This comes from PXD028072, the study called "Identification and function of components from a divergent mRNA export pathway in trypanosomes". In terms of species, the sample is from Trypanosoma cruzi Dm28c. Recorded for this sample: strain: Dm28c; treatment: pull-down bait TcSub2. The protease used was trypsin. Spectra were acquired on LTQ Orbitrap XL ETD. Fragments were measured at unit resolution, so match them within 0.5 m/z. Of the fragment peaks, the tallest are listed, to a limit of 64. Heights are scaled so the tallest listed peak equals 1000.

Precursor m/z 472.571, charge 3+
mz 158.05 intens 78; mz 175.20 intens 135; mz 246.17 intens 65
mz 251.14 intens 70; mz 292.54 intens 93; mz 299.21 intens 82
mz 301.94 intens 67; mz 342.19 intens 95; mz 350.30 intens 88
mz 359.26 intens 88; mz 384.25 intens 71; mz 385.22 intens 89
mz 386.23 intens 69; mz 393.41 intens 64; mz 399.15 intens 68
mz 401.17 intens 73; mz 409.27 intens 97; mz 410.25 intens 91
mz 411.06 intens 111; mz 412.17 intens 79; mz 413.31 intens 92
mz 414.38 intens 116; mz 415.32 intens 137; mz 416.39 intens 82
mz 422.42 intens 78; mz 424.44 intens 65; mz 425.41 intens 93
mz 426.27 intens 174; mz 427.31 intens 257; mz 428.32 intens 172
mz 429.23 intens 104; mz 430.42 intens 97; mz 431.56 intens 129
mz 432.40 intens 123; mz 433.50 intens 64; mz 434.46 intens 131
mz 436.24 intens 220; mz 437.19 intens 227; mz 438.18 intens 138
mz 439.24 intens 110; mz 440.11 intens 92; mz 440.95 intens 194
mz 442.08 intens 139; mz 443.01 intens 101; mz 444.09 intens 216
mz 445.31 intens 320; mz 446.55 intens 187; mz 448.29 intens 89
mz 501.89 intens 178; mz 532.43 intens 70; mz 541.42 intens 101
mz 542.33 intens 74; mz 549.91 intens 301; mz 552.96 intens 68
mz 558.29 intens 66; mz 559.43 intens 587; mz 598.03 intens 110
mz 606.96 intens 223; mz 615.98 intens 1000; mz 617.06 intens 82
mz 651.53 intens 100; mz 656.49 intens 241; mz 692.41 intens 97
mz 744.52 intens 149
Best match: NALDLGDDRRDR, confident
Modified residues: none
Explained intensity: 29%
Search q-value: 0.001
Order not fixed by the main ion series: G6-D7, R9-D11
What each peak is:
175.20 → y1
301.94 → y4^2+
445.31 → y7^2+
501.89 → y8^2+
559.43 → y9^2+
615.98 → y10^2+
651.53 → y11^2+
299.21 → b3
414.38 → b4
350.30 → b7^2+